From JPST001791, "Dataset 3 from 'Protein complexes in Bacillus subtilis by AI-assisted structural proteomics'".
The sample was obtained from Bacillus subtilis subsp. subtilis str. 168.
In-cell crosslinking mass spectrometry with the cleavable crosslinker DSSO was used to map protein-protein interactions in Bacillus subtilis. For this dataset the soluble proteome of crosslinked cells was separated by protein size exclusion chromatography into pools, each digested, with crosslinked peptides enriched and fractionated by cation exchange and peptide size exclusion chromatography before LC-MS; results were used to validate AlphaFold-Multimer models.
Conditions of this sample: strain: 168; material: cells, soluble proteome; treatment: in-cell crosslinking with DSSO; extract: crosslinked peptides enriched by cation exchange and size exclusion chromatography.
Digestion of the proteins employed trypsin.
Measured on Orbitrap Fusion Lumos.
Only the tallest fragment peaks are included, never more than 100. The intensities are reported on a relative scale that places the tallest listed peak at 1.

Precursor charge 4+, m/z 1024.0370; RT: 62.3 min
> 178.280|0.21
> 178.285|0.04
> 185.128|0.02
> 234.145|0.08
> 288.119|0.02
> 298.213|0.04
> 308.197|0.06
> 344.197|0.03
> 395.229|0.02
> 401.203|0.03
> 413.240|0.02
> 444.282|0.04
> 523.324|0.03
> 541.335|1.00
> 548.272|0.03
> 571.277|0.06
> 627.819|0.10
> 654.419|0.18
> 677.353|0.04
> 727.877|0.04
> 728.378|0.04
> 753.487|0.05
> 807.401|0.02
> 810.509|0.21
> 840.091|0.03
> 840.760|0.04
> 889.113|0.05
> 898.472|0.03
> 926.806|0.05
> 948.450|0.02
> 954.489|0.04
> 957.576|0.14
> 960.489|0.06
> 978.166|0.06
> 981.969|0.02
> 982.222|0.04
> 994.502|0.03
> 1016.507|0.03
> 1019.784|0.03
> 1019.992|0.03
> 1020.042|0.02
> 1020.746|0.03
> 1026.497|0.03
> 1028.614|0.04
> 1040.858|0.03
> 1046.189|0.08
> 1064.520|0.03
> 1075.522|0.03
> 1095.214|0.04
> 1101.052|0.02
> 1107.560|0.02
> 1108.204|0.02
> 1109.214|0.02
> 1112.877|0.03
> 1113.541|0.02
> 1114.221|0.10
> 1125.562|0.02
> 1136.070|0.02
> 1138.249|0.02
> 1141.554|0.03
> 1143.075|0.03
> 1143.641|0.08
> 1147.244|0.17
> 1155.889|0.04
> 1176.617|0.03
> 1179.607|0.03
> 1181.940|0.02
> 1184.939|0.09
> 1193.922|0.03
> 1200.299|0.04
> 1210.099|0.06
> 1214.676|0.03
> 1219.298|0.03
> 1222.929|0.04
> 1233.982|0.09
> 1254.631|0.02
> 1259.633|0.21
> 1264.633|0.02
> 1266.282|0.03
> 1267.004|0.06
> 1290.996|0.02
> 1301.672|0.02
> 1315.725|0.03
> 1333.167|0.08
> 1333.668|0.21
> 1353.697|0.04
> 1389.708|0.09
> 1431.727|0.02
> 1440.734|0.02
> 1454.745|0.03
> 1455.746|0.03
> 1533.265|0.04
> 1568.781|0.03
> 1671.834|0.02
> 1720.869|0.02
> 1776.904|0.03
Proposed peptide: AAYPIHM[Oxidation]INNIVTPSM[Oxidation]AGHPSAIVFLTADAFGVLPPISK (prob. 98%)
Mods: oxidation on M7 and oxidation on M16; Molecular formula: C188H294N46O52S2; Explained intensity: 71%; Protein: Phosphoenolpyruvate carboxykinase (ATP) (pckA, P54418); Protein positions: 320-358; Protein's organism: Bacillus subtilis; Observed mass: 4092.119 Da; Order not fixed by the main ion series: A1-N10, P14-I23, P36-I37, S38-K39
Assignments: 185.128: int(AI), 234.145: y2+, 288.119: int(TAD), 308.197: int(LPP), 395.229: int(PPIS), 401.203: int(LTAD), 444.282: y4+, 523.324: y5-H2O+, 541.335: y5+, 571.277: b10++, 627.819: b11++, 654.419: y6+, 677.353: b12++, 727.877: b13++, 728.378: b13++ isotope, 753.487: y7+, 810.509: y8+, 840.091: b24+++, 889.113: b25+++, 926.806: b26+++, 957.576: y9+, 960.489: b27+++, 1019.784: precursor-NH3++++, 1020.042: precursor-NH3++++ isotope, 1028.614: y10+, 1046.189: b30+++, 1095.214: b31+++, 1114.221: b32+++, 1141.554: b10+, 1143.641: y11+, 1147.244: b33+++, 1184.939: b34+++, 1210.099: b23++, 1214.676: y12+, 1254.631: b11+, 1259.633: b24++, 1315.725: y13+, 1333.167: b25++, 1333.668: b25++ isotope, 1353.697: b12+, 1389.708: b26++, 1431.727: b27-NH3++, 1454.745: b13+, 1455.746: b13+ isotope, 1533.265: b29++, 1568.781: b30++, 1776.904: b34++